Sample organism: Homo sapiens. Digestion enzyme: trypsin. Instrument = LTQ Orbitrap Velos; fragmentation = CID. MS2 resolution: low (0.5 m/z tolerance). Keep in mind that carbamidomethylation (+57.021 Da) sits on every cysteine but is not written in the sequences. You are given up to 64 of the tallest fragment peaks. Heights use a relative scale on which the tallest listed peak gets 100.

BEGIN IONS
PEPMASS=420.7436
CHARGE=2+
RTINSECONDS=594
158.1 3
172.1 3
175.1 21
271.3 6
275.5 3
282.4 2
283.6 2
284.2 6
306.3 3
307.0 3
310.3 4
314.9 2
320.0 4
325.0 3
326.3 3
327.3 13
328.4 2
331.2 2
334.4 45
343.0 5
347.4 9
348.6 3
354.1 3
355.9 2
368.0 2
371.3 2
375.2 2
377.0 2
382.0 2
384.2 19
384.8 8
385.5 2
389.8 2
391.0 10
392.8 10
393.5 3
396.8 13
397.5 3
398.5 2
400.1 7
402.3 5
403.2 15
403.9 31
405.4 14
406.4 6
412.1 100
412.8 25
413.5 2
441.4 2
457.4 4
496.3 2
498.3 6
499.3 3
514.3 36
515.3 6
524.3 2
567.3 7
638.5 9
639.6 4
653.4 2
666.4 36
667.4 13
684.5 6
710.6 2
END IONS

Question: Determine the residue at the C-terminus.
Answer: The residue is arginine (R).

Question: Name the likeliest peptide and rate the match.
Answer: VGR[+14.0157]GGGPAR [firm]

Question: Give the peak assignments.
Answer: y1-NH3 (158.1), y1 (175.1), b3 (327.3), b4 (384.2), parent-H2O²⁺ (412.1), b6 (498.3), y6 (514.3), y6+i (515.3), b8 (666.4), b8+i (667.4), y7 (684.5)

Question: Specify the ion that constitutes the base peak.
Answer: At m/z 412.1: parent-H2O²⁺, corresponding to the whole peptide after loss of water.

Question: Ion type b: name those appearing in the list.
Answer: b3, b4, b6 and b8.